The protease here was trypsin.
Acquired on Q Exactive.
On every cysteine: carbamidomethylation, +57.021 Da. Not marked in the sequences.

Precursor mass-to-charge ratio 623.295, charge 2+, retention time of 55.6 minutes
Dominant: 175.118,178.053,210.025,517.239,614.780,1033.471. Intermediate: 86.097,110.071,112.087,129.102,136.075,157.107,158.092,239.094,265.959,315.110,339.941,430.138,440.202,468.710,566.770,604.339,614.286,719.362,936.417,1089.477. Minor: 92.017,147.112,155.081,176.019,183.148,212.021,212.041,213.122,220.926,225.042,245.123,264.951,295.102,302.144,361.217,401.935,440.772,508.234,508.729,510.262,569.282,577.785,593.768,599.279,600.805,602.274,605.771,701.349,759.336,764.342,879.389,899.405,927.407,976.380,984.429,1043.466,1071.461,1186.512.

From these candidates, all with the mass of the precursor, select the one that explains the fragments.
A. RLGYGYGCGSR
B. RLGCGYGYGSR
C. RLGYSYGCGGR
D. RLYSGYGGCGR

Final answer: B, RLGCGYGYGSR. Matched b and y ions by option: 6 for A, 8 for B, 4 for C and 4 for D.

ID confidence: near certain
Labelled peaks:
mz,ion
175.12,y1
759.34,y7
976.38,y9
1089.48,y10
764.34,b7
927.41,b8
984.43,b9
1071.46,b10
157.11,y1-18
158.09,y1-17
245.12,y2-17
302.14,y3-17
1043.47,a10
614.29,p-18^2
614.78,p-17^2
86.10,imm L/I
112.09,imm R-17
136.08,imm Y